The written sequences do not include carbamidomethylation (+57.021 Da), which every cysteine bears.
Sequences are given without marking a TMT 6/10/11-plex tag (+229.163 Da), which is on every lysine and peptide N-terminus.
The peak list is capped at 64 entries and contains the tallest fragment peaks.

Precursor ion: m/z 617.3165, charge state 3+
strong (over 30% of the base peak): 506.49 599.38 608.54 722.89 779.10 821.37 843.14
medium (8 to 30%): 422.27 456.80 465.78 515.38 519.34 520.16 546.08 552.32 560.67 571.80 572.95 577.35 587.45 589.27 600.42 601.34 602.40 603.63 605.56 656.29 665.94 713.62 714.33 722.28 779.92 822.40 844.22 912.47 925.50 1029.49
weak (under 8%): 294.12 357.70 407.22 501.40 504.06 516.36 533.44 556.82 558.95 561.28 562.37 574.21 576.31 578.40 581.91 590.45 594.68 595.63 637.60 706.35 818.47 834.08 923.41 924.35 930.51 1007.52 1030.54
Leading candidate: NQELESVDEGLLQF - 99%
Theoretical neutral mass: 1848.9308 Da
Precursor mass error: -1.7 ppm
Intensity explained: 50%
Backbone bonds with an ion: 11 of 13
Neutral mass: 1848.928 Da
Specificity: one end was not made by the enzyme
Fragment assignments:
779.10,b12^2
506.49,b7-H2O^2
843.14,b13^2
821.37,y7
665.94,b10^2
722.28,b11^2
515.38,b7^2
577.35,y5
822.40,y7 13C
601.34,b3
572.95,b8^2
714.33,b4
912.47,b6-H2O
1029.49,b7
706.35,y6
294.12,y2
407.22,y3
930.51,b6
578.40,y5 13C
1007.52,y9
1030.54,b7 13C

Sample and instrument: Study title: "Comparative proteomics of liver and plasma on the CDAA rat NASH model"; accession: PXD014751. The analysed material came from Rattus norvegicus. Sample conditions: strain: Han Wistar (RjHan:WI); time: 12 weeks on diet; diet: CDAA and CSAA animals mixed in one TMT plex. Protein digestion was performed with trypsin. These are CID spectra acquired on Orbitrap Fusion Lumos. Fragment m/z values are accurate only to about 0.5.